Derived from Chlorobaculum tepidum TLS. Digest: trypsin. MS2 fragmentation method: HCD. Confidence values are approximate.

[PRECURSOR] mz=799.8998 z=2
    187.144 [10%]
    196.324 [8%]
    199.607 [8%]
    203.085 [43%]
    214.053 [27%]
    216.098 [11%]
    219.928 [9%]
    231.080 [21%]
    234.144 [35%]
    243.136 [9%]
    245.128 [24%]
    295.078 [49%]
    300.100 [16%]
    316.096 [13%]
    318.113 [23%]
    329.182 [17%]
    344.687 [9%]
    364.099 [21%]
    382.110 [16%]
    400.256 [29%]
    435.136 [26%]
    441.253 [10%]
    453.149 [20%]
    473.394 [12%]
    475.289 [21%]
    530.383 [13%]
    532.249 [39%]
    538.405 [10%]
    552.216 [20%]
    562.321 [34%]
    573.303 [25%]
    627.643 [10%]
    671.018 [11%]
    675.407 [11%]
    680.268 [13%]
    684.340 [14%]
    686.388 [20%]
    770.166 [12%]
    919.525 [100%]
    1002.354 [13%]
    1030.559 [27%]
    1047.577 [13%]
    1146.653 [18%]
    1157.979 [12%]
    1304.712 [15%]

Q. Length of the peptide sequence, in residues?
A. Peptide length = 15 residues.

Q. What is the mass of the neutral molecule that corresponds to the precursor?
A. Multiplying (m/z − 1.00728) by 2 gives a neutral mass of 1597.785 Da.

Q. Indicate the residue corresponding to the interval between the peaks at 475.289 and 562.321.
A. A gap of 87.032 fits serine (S), residue mass 87.032.

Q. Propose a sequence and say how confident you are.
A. M[+15.9949]M[+15.9949]SAVQPFISGAISK, 0.99

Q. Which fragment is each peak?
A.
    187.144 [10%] ?
    196.324 [8%] ?
    199.607 [8%] ?
    203.085 [43%] ?
    214.053 [27%] ?
    216.098 [11%] int SGA
    219.928 [9%] ?
    231.080 [21%] b2-CH4SO
    234.144 [35%] y2
    243.136 [9%] ?
    245.128 [24%] int PF
    295.078 [49%] b2
    300.100 [16%] ?
    316.096 [13%] ?
    318.113 [23%] b3-CH4SO
    329.182 [17%] int ISGA
    344.687 [9%] ?
    364.099 [21%] b3-H2O
    382.110 [16%] b3
    400.256 [29%] y4-H2O
    435.136 [26%] b4-H2O
    441.253 [10%] ?
    453.149 [20%] b4
    473.394 [12%] ?
    475.289 [21%] y5
    530.383 [13%] ?
    532.249 [39%] ?
    538.405 [10%] ?
    552.216 [20%] b5
    562.321 [34%] y6
    573.303 [25%] int PFISGA
    627.643 [10%] ?
    671.018 [11%] ?
    675.407 [11%] y7
    680.268 [13%] b6
    684.340 [14%] ?
    686.388 [20%] ?
    770.166 [12%] ?
    919.525 [100%] y9
    1002.354 [13%] ?
    1030.559 [27%] y10-NH3
    1047.577 [13%] y10
    1146.653 [18%] y11
    1157.979 [12%] ?
    1304.712 [15%] y13

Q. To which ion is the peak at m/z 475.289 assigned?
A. The peak at m/z 475.289 is assigned to y5, which represents the last 5 residues (GAISK), charge 1+.

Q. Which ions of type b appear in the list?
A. b2, b3, b4, b5 and b6.